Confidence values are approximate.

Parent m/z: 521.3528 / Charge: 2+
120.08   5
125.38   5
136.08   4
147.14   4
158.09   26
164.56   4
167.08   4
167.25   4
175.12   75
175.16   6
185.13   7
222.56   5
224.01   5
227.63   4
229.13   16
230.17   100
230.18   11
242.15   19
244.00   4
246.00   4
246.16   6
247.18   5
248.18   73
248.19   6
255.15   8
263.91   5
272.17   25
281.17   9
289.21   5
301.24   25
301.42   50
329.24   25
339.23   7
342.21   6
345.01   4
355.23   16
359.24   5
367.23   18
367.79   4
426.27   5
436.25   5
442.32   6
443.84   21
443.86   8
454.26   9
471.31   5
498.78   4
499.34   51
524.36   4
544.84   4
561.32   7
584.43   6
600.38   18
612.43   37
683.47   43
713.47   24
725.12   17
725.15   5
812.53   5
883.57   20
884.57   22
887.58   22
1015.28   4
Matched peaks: 175.12 y1 +R; 246.16 y2 +A; 359.24 y3 +I; 600.38 y6 +GIA; 713.47 y7 +L; 329.24 b1 +(+229.16)-V; 442.32 b2 +L; 499.34 b3 +G; 612.43 b4 +I; 683.47 b5 +A; 158.09 y1-NH3; 229.13 y2-NH3; 342.21 y3-NH3; 301.24 a1; 584.43 a4; 242.15 int(GIA); 355.23 int(LGIA); 230.17 cleaved tag
Candidate: (+229.16)-VLGIAIAR - near certain
PTMs: a TMT 6/10/11-plex tag on the N-terminus
Formula: C45[13C]4H89N12[15N]O11
Theoretical neutral mass: 1040.6909 Da
Share of listed intensity explained: 52%
Measured neutral mass: 1040.691 Da

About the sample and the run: The sample was sourced from Mus musculus. Conditions of this sample: run type: fraction series; material: hippocampus; time: 12 months of age; extract: RIPA-insoluble fraction (8 M urea, 2% SDS); tmt mix: wild type and N40K transgenic; fraction: 35. enzyme=trypsin. For these measurements the instrument was Q Exactive HF and fragmentation was done by HCD.